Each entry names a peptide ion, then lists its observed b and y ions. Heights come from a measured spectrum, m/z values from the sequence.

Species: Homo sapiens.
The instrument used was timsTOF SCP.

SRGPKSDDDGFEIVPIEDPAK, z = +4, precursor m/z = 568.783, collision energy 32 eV
218.150	15	y2
315.203	84	y3
385.208	33	y7++
398.215	13	b4
422.201	36	b8++
430.230	19	y4
479.715	29	b9++
508.226	39	b10++
526.310	29	b5
559.272	34	y5
581.760	39	b11++
613.342	11	b6
646.281	44	b12++
672.356	21	y6
702.823	59	b13++
728.369	16	b7
752.357	31	b14++
769.409	100	y7
843.396	4	b8
868.477	19	y8
958.422	21	b9
1015.444	6	b10
1162.512	11	b11
1291.555	10	b12

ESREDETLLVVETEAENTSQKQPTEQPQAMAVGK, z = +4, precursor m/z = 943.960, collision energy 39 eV
374.240	63	y4
401.218	61	y8++
505.280	65	y5
537.259	69	b9++
576.317	44	y6
586.793	81	b10++
628.819	77	y12++
636.328	89	b11++
700.849	100	b12++
746.295	66	b6
751.373	92	b13++
801.429	77	y8
914.965	17	y17++
929.487	56	y9
960.427	47	b8
1073.511	76	b9
1131.024	58	b20++
1136.547	32	y21++
1172.579	50	b10
1187.071	51	y22++
1251.593	80	y23++
1256.630	74	y12
1271.648	34	b11
1400.690	21	b12

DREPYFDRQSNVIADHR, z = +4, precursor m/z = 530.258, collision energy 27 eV
306.167	28	y5++
312.178	18	y2
401.178	16	b3
427.205	9	y3
498.231	58	b4
498.242	100	y4
598.318	16	y10++
604.278	28	b9++
611.326	54	y5
647.794	24	b10++
655.832	18	y11++
661.294	10	b5
704.816	49	b11++
710.394	20	y6
729.366	19	y12++
754.350	21	b12++
808.362	9	b6
810.892	23	b13++
923.389	14	b7

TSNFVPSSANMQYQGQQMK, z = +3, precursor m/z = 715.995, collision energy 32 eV
450.198	85	b4
549.267	66	b5
591.292	100	y5
719.350	83	y6
882.414	44	y7

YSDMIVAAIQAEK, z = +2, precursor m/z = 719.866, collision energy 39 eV
251.103	46	b2
276.155	25	y2
347.193	26	y3
366.130	100	b3
475.251	78	y4
497.170	13	b4
588.335	18	y5
610.254	36	b5
659.372	26	y6
709.323	40	b6
730.409	75	y7
780.360	31	b7
829.478	71	y8
851.397	18	b8
942.562	35	y9
964.481	18	b9
1073.602	22	y10
1188.629	21	y11

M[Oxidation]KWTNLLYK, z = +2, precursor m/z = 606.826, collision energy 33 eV
276.138	69	b2
310.176	100	y2
423.260	74	y3
462.217	96	b3
536.344	68	y4
563.265	30	b4
650.387	14	y5
677.308	59	b5
751.435	63	y6
790.392	26	b6
903.476	82	b7
937.514	89	y7
1065.609	37	y8